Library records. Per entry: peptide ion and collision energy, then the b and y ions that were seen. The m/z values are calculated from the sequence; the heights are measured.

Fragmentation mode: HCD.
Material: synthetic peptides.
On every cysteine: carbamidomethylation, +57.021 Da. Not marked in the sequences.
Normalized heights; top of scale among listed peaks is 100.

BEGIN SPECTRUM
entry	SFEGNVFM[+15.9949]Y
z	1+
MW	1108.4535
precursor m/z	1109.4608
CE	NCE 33
| Product m/z | Height | Annotation |
| :-: | :-: | :-: |
| 235.108 | 65 | b2 |
| 329.117 | 100 | y2 |
| 364.150 | 41 | b3 |
| 421.172 | 18 | b4 |
| 476.185 | 56 | y3 |
| 535.215 | 44 | b5 |
| 575.253 | 4 | y4 |
| 634.283 | 80 | b6 |
| 746.318 | 11 | y6 |
| 781.352 | 11 | b7 |
END SPECTRUM

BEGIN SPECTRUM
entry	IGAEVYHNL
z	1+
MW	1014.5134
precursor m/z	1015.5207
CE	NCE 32
| Product m/z | Height | Annotation |
| :-: | :-: | :-: |
| 171.113 | 6 | b2 |
| 242.150 | 6 | b3 |
| 246.145 | 6 | y2 |
| 371.193 | 20 | b4 |
| 383.204 | 100 | y3 |
| 470.261 | 16 | b5 |
| 546.267 | 36 | y4 |
| 633.324 | 11 | b6 |
| 645.336 | 13 | y5 |
| 770.383 | 51 | b7 |
| 845.415 | 4 | y7 |
| 884.426 | 28 | b8 |
| 902.437 | 17 | y8 |
END SPECTRUM

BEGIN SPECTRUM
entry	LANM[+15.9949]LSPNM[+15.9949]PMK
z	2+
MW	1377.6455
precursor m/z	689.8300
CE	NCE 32
| Product m/z | Height | Annotation |
| :-: | :-: | :-: |
| 147.113 | 26 | y1 |
| 185.128 | 24 | b2 |
| 278.153 | 5 | y2 |
| 299.171 | 38 | b3 |
| 375.206 | 42 | y3 |
| 446.207 | 27 | b4 |
| 522.241 | 7 | y4 |
| 559.291 | 21 | b5 |
| 636.284 | 6 | y5 |
| 646.323 | 7 | b6 |
| 733.337 | 100 | y6 |
| 820.369 | 98 | y7 |
| 933.453 | 56 | y8 |
| 1080.489 | 7 | y9 |
| 1194.532 | 5 | y10 |
END SPECTRUM

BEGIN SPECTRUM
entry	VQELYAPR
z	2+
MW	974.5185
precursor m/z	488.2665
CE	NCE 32
| Product m/z | Height | Annotation |
| :-: | :-: | :-: |
| 175.119 | 6 | y1 |
| 228.134 | 33 | b2 |
| 272.172 | 12 | y2 |
| 310.182 | 1 | y5++ |
| 343.209 | 18 | y3 |
| 357.177 | 13 | b3 |
| 506.272 | 41 | y4 |
| 619.356 | 37 | y5 |
| 748.399 | 100 | y6 |
| 876.457 | 7 | y7 |
END SPECTRUM

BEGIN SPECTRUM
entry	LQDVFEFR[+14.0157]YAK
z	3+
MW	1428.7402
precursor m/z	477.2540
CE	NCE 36
| Product m/z | Height | Annotation |
| :-: | :-: | :-: |
| 147.113 | 19 | y1 |
| 218.150 | 10 | y2 |
| 242.150 | 19 | b2 |
| 349.703 | 13 | y5++ |
| 357.177 | 6 | b3 |
| 381.213 | 11 | y3 |
| 414.224 | 5 | y6++ |
| 487.758 | 49 | y7++ |
| 537.293 | 9 | y8++ |
| 551.330 | 14 | y4 |
| 594.806 | 11 | y9++ |
| 698.398 | 74 | y5 |
| 827.441 | 77 | y6 |
| 974.509 | 100 | y7 |
| 1073.578 | 14 | y8 |
| 1188.605 | 4 | y9 |
END SPECTRUM

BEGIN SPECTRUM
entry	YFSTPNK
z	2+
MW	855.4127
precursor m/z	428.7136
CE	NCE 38
| Product m/z | Height | Annotation |
| :-: | :-: | :-: |
| 147.113 | 14 | y1 |
| 261.156 | 24 | y2 |
| 311.139 | 3 | b2 |
| 358.208 | 100 | y3 |
| 459.256 | 8 | y4 |
| 546.288 | 13 | y5 |
| 693.357 | 9 | y6 |
END SPECTRUM

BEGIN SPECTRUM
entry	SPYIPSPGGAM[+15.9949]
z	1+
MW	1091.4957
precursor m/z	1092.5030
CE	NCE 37
| Product m/z | Height | Annotation |
| :-: | :-: | :-: |
| 166.053 | 15 | y1 |
| 185.092 | 29 | b2 |
| 237.090 | 8 | y2 |
| 294.112 | 9 | y3 |
| 348.155 | 48 | b3 |
| 351.133 | 12 | y4 |
| 448.186 | 100 | y5 |
| 461.239 | 5 | b4 |
| 535.218 | 9 | y6 |
| 632.271 | 11 | y7 |
END SPECTRUM

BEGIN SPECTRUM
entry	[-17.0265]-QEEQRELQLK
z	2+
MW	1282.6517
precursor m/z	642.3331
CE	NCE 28
| Product m/z | Height | Annotation |
| :-: | :-: | :-: |
| 147.113 | 47 | y1 |
| 260.197 | 45 | y2 |
| 388.255 | 6 | y3 |
| 392.167 | 6 | b6++ |
| 448.709 | 7 | b7++ |
| 457.775 | 21 | y7++ |
| 522.296 | 5 | y8++ |
| 654.284 | 7 | b5 |
| 783.327 | 30 | b6 |
| 896.411 | 52 | b7 |
| 1024.469 | 100 | b8 |
| 1137.553 | 54 | b9 |
END SPECTRUM

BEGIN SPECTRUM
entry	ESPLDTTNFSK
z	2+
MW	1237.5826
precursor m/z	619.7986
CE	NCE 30
| Product m/z | Height | Annotation |
| :-: | :-: | :-: |
| 147.113 | 2 | y1 |
| 217.082 | 4 | b2 |
| 234.145 | 4 | y2 |
| 381.213 | 5 | y3 |
| 427.219 | 2 | b4 |
| 495.256 | 3 | y4 |
| 511.761 | 100 | y9++ |
| 555.277 | 4 | y10++ |
| 596.304 | 8 | y5 |
| 697.352 | 22 | y6 |
| 812.378 | 37 | y7 |
| 925.463 | 13 | y8 |
| 1022.515 | 13 | y9 |
END SPECTRUM

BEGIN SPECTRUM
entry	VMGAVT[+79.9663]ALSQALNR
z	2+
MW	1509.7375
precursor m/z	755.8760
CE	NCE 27
| Product m/z | Height | Annotation |
| :-: | :-: | :-: |
| 175.119 | 5 | y1 |
| 231.116 | 10 | b2 |
| 288.138 | 18 | b3 |
| 289.162 | 14 | y2 |
| 359.175 | 39 | b4 |
| 402.246 | 12 | y3 |
| 458.243 | 17 | b5 |
| 473.283 | 23 | y4 |
| 601.342 | 20 | y5 |
| 612.311 | 28 | y11++ |
| 640.822 | 10 | y12++ |
| 688.374 | 100 | y6 |
| 710.294 | 11 | b7 |
| 801.458 | 72 | y7 |
| 823.378 | 11 | b8 |
| 872.495 | 26 | y8 |
| 1053.509 | 36 | y9 |
| 1152.577 | 17 | y10 |
| 1222.590 | 4 | b12 |
| 1280.636 | 23 | y12 |
END SPECTRUM

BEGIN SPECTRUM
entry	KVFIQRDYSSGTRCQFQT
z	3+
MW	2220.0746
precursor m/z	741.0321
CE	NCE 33
| Product m/z | Height | Annotation |
| :-: | :-: | :-: |
| 120.066 | 31 | y1 |
| 228.171 | 22 | b2 |
| 248.124 | 9 | y2 |
| 375.239 | 6 | b3 |
| 444.259 | 6 | b7++ |
| 803.357 | 3 | y13++ |
| 849.923 | 6 | b14++ |
| 867.387 | 9 | y14++ |
| 887.510 | 3 | b7 |
| 913.952 | 12 | b15++ |
| 923.929 | 34 | y15++ |
| 987.486 | 19 | b16++ |
| 997.452 | 100 | y8 |
| 1046.997 | 37 | y17++ |
| 1051.516 | 6 | b17++ |
| 1084.484 | 3 | y9 |
END SPECTRUM